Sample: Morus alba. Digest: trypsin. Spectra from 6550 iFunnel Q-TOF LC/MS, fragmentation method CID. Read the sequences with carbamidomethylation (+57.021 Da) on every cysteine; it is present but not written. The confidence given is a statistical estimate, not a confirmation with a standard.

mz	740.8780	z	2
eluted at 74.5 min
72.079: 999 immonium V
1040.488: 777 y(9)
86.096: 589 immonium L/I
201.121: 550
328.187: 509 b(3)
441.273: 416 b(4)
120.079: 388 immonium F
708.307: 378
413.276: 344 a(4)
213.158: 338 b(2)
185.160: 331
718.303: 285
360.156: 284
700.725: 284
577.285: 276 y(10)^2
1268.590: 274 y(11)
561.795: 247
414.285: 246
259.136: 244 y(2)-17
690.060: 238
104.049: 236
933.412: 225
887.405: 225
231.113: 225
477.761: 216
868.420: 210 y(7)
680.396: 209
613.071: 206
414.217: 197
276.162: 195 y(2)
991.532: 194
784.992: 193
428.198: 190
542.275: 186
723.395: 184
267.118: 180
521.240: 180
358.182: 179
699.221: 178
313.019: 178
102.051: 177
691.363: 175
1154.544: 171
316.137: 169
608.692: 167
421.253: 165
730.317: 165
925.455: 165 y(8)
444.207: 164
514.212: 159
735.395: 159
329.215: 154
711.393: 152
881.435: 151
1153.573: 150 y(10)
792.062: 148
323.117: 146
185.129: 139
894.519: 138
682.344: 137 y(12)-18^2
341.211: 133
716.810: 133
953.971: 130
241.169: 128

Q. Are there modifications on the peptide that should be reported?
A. Affirmative: deamidation on N5.

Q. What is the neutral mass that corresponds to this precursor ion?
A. (m/z − 1.00728) × 2 = 1479.741 Da.

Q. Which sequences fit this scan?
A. VLDIN[Deamidated]GATCFLTR 99%